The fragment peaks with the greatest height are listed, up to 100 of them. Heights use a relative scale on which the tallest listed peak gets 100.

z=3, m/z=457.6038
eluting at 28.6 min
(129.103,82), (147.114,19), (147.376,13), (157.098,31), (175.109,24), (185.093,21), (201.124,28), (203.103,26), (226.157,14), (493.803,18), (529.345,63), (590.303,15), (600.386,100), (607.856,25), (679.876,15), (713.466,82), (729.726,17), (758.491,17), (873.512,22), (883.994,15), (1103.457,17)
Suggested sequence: GVEVLDIKDALAK
Conf.: 90%
Modifications: none; Monoisotopic mass: 1369.7817 Da; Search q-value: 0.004; From protein: SufD family Fe-S cluster assembly protein (C3Y92_11280, A0A4P6HNY0); Residues the ladder does not order: G1-V2, E3-V4, I7-A12
Fragment annotation: 129.103 a2, 147.114 y1, 157.098 b2, 201.124 y2-NH3, 493.803 y9^2+, 607.856 y11^2+, 758.491 y7, 873.512 y8

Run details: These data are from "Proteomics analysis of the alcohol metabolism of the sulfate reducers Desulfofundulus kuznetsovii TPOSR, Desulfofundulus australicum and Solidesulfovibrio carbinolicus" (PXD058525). Recorded for this sample: material: cells; genotype: wild type; treatment: electron donor: ethanol; dose: 20 mM; medium: sulfate basal medium with cobalt and vitamin B12; time: mid-exponential phase. The protease used was trypsin. Instrument: Orbitrap Exploris 480 (fragmentation by HCD).